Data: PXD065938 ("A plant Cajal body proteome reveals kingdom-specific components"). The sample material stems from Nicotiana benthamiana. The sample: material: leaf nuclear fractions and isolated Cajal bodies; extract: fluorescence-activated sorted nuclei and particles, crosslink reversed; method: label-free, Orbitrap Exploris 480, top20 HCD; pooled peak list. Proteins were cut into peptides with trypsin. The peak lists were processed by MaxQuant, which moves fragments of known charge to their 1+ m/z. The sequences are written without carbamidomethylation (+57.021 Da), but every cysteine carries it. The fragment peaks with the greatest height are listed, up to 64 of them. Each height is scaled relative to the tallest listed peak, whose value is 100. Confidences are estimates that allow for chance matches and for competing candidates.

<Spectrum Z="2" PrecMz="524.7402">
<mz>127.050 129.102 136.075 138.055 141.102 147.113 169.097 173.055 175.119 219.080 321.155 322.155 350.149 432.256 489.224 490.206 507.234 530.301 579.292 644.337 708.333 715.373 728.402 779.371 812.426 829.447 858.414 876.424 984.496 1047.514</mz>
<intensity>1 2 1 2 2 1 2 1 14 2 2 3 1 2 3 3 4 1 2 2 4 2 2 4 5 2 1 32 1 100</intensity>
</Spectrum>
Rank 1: unknown
Precursor neutral mass: 1047.466 Da